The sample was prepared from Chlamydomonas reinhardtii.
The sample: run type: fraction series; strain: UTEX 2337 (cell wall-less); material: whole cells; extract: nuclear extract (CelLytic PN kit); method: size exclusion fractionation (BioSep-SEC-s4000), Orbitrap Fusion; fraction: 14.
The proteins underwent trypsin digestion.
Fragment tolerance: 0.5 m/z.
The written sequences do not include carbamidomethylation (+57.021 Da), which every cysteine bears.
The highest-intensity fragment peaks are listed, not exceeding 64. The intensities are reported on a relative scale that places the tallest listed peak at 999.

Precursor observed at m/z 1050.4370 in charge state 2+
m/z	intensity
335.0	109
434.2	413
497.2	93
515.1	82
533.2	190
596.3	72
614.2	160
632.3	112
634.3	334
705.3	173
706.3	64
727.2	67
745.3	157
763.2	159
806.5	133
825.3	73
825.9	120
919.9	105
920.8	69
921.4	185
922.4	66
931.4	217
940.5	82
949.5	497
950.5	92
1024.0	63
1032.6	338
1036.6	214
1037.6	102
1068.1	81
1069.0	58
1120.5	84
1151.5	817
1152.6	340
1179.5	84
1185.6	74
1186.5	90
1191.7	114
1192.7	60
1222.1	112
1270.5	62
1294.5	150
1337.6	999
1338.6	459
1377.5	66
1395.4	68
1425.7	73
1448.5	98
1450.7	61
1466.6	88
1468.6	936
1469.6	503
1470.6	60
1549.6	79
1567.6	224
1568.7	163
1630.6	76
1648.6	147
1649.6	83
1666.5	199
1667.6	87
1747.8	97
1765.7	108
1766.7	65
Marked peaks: y2 (335.0); y3 (434.2); b6-H2O (515.1); y4 or b6 (533.2); b7-H2O (614.2); b7 (632.3); y5 (634.3); y6 (705.3); y6 isotope (706.3); b8-H2O (745.3); b8 (763.2); y7 (806.5); b9-H2O (931.4); y17-H2O(2+) (940.5); y17(2+) or b9 (949.5); y9 (1036.6); y9 isotope (1037.6); y10 (1151.5); y10 isotope (1152.6); b11 (1179.5); b12 (1294.5); y11 (1337.6); y11 isotope (1338.6); b13-H2O (1377.5); b13 (1395.4); b14-H2O (1448.5); y12-H2O (1450.7); b14 (1466.6); y12 (1468.6); y12 isotope (1469.6); y13 (1567.6); y13 isotope (1568.7); b16-H2O (1648.6); b16-H2O isotope (1649.6); b16 (1666.5); b16 isotope (1667.6); b17-H2O (1747.8); b17 (1765.7); b17 isotope (1766.7)
Matches:
  SDGTGDVMWDDDTATVVCR (99%)
Modifications: only the fixed ones
Formula: C84H130N24O35S2
Calculated monoisotopic mass: 2098.8572 Da
Precursor mass error: +1.1 ppm
Species: Chlamydomonas reinhardtii
Observed mass: 2098.859 Da